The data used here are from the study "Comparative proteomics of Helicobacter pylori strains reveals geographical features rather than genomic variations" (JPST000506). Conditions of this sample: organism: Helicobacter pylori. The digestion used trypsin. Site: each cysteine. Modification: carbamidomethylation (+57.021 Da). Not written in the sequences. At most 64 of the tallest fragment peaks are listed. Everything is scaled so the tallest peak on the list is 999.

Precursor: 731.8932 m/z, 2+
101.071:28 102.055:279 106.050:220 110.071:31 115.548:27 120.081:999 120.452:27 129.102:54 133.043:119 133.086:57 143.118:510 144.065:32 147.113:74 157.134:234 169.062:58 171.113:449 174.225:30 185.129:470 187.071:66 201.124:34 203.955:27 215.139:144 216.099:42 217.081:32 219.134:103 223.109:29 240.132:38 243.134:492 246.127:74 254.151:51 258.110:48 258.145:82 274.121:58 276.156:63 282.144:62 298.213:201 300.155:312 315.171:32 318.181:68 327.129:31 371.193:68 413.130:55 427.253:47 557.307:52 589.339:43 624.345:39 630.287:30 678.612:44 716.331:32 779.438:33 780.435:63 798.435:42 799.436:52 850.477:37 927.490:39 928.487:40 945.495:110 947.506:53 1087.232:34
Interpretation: ALLEQSVGFLEGLS
Estimated probability: 99%
Formula: C66H107N15O22 | Precursor mass error: +0.2 ppm | Intensity explained: 79% | Cleavages seen: 8 of 13 | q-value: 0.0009 | Order taken from the database: A1-L2, Q5-G8, L10-E11
Fragment matches:
ion	m/z
y1	106.050
y2	219.134
y3	276.156
b2	185.129
b3	298.213
b4	427.253
b8	798.435
b9	945.495
y2-H2O	201.124
y3-H2O	258.145
b9-H2O	927.490
a2	157.134
internal GL-CO	143.118
internal EG-H2O	169.062
internal GL	171.113
internal EG	187.071
internal LE-CO	215.139
internal QS	216.099
internal LE	243.134
internal EQ	258.110
internal LEG-H2O	282.144
internal LEG	300.155
internal GFL	318.181
internal LEQ	371.193
imm. Q	101.071
imm. E	102.055
imm. F	120.081
b9-H2O 13C	928.487